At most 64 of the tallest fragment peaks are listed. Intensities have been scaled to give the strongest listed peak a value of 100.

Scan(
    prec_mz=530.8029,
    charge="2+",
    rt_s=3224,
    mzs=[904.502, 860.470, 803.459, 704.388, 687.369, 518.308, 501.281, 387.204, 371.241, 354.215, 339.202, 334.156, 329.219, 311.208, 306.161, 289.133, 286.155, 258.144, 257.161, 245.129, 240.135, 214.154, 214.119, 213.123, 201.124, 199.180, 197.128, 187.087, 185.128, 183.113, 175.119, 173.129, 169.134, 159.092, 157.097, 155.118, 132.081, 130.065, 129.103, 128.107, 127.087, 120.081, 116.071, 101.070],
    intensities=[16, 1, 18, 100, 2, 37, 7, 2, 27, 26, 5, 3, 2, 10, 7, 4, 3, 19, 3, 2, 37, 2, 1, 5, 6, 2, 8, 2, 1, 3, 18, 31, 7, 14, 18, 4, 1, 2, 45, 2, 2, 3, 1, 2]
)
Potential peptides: {"GVTVWFPVR": "99%"}
PTMs: none
Formula: C52H77N13O11
Mass error: +4.4 ppm
Cleavages seen: 6 of 8
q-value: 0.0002
Precursor neutral mass: 1059.591 Da
Order not shown by the fragments: G1-V2, P7-V8
Ions assigned:
| m/z | ion |
|---|---|
| 704.388 | y5 |
| 129.103 | a2 |
| 240.135 | b3-H2O |
| 518.308 | y4 |
| 173.129 | int. VT-CO |
| 371.241 | y3 |
| 354.215 | y3-NH3 |
| 258.144 | b3 |
| 157.097 | b2 |
| 803.459 | y6 |
| 175.119 | y1 |
| 904.502 | y7 |
| 159.092 | Imm-W |
| 197.128 | int. PV |
| 169.134 | int. PV-CO |
| 501.281 | y4-NH3 |
| 306.161 | int. WF-CO |
| 201.124 | int. VT |
| 339.202 | b4-H2O |
| 334.156 | int. WF |
| 286.155 | int. VW |
| 120.081 | Imm-F |
| 257.161 | y2-NH3 |
| 183.113 | int. VT-H2O |
| 245.129 | int. FP |
| 387.204 | int. TVW |
| 687.369 | y5-NH3 |

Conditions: Cell pellets lysed in SDS/DTT with heating and sonication, FASP digestion with trypsin, desalted; nanoLC on a 50 cm C18 column with a 90 min gradient; Q Exactive data-dependent top-10 HCD. Conditions of this sample: organism: Treponema pedis; material: cell pellet. The proteins underwent trypsin digestion. The measurements were made on Q Exactive.